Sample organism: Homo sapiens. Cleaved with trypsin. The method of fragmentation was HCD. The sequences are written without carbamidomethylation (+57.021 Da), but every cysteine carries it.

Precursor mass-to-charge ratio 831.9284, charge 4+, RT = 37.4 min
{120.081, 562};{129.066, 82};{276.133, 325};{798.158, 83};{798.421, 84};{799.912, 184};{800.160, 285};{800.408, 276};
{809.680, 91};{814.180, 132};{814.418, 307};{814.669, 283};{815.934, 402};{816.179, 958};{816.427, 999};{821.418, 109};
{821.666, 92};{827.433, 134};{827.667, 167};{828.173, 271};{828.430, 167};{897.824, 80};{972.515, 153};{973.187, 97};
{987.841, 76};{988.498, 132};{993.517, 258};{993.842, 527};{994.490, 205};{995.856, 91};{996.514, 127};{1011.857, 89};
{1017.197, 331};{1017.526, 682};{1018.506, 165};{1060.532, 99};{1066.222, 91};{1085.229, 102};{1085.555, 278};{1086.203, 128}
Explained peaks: y15++ (827.433), y25+++ (897.824), y28+++ (993.517), y29+++ (1017.197), y30+++ (1066.222), y30++++ (799.912), y31+++ (1085.229), b2+ (129.066), b3+ (276.133), b30+++ (1017.526), precursor-CH4SO++++ (815.934), precursor-NH3++++ (827.667), immonium F (120.081), y30++++ M+1 (800.160), y30++++ M+2 (800.408), precursor-CH4SO++++ M+1 (816.179), precursor-CH4SO++++ M+2 (816.427), y31+++ M+1 (1085.555)
Interpretation: AGFAGDDAPRAVFPSIVGRPRHQGVM[+15.9949]VGMGQK
Confidence in the match: doubtful
Lower-ranked matches: AGFAGDDAPRAVFPSIVGRPRHQGVMVGM[+15.9949]GQK - doubtful